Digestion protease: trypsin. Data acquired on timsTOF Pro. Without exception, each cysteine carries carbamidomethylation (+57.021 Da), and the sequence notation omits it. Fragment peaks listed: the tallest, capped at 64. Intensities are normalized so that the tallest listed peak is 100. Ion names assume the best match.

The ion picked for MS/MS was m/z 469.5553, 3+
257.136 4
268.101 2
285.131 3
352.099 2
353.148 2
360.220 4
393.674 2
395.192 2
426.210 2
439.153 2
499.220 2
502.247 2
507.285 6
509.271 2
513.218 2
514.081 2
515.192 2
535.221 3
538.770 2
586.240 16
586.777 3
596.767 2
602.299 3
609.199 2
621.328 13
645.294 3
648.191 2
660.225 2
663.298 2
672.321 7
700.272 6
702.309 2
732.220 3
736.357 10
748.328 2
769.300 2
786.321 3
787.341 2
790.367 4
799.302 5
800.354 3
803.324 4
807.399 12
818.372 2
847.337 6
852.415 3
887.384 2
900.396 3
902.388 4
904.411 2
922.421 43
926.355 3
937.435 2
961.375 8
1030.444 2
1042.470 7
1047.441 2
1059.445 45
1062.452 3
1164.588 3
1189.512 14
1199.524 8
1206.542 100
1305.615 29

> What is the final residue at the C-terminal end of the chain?
Lysine [K].

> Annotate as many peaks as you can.
360.22 -> y3 +NVK | 507.29 -> y4 +F | 621.33 -> y5 +N | 736.36 -> y6 +D | 807.40 -> y7 +A | 922.42 -> y8 +D | 1206.54 -> y10 +FH | 1305.62 -> y11 +V | 786.32 -> b7 | 393.67 -> b7++ | 900.40 -> b8 +N | 1047.44 -> b9 +F | 790.37 -> y7-NH3 | 395.19 -> y7-H2O++ | 904.41 -> y8-H2O | 1042.47 -> y9-NH3 | 1189.51 -> y10-NH3 | 1030.44 -> b9-NH3 | 257.14 -> int(FH-CO) | 285.13 -> int(FH) | 439.15 -> int(HDAD)

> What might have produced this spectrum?
TVFHDADNFNVK [very high]

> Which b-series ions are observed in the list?
b7, b8 and b9.

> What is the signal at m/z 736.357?
The annotation at m/z 736.357 is y6, which stands for the last 6 residues (DNFNVK), charge 1+.